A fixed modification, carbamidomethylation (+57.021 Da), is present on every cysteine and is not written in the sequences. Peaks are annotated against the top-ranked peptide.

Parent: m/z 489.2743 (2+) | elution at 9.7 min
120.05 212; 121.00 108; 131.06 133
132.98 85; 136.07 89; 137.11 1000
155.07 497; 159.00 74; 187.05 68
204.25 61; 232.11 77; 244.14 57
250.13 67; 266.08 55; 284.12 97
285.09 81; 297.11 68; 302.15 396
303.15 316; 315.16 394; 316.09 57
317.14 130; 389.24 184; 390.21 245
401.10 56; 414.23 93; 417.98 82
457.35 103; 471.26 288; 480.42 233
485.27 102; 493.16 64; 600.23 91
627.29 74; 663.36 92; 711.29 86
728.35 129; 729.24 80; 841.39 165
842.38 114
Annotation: 155.07 [y1 +K(+8.01)], 315.16 [y2 +C], 414.23 [y3 +V], 485.27 [y4 +A], 600.23 [y5 +D], 728.35 [y6 +Q], 841.39 [y7 +L], 250.13 [b2 +K(+8.01)L], 493.16 [b4 +QD], 663.36 [b6 +AV], 137.11 [y1-H2O], 297.11 [y2-H2O], 711.29 [y6-NH3], 232.11 [b2-H2O], 480.42 [p-H2O(2+)], 729.24 [y6 isotope], 842.38 [y7 isotope]
Sequence: K(+8.01)LQDAVCK(+8.01)
Est. probability: 99%
Alternatives: none found
Intensity explained: 52% | Backbone bonds with an ion: 7 of 7 | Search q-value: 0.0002 | From protein: Long-chain-fatty-acid--CoA ligase 4 (FAA4, P47912) | Protein positions: 626-633 | Species: Saccharomyces cerevisiae | Residues the ladder does not order: none

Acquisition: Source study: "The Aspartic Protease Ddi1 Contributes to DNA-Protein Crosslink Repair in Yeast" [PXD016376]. Organism(s): Saccharomyces cerevisiae. Sample details: material: chromatin fraction. The peptides come from proteins digested with trypsin. Instrument: Orbitrap Fusion, HCD. MS2 resolution: low (0.5 m/z tolerance).